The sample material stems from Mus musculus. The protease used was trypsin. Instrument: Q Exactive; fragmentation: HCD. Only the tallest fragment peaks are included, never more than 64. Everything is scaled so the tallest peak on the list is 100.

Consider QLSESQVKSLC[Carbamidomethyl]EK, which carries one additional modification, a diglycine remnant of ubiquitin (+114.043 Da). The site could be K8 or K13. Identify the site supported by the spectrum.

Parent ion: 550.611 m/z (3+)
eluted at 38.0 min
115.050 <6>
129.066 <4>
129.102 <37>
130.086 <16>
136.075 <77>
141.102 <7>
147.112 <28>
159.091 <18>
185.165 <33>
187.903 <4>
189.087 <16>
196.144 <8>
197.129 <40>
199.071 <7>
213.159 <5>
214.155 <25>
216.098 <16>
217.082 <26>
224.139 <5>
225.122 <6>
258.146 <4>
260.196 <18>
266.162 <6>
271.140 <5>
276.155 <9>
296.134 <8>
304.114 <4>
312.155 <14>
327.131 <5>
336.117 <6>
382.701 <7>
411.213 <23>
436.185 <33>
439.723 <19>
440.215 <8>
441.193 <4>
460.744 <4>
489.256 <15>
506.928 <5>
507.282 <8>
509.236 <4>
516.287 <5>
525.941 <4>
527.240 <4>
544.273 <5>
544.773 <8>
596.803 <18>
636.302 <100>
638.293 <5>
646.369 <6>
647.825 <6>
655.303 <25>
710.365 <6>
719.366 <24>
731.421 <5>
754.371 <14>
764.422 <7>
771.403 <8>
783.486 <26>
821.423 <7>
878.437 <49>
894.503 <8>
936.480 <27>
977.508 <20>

The peptide is QLSESQVK[GG]SLC[Carbamidomethyl]EK; the site is K8. Putting the modification on K8 matches y1 at 147.112, y3 at 436.185 and y5 at 636.302; putting it on K13 does not.

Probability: 99%
Ion assignments: 147.11 y1 | 276.16 y2 | 436.19 y3 | 636.30 y5 | 878.44 y6 | 439.72 y6++ | 977.51 y7 | 489.26 y7++ | 596.80 y9++ | 129.10 y1-H2O | 130.09 y1-NH3 | 258.15 y2-H2O | 544.77 y8-NH3++ | 224.14 b2-H2O | 225.12 b2-NH3 | 312.16 b3-NH3 | 440.22 b4-H2O | 441.19 b4-NH3 | 527.24 b5-H2O | 655.30 b6-H2O | 754.37 b7-H2O | 214.16 a2 | 189.09 internal-SE-CO | 199.07 internal-SE-H2O | 216.10 internal-SQ | 217.08 internal-SE | 304.11 internal-SES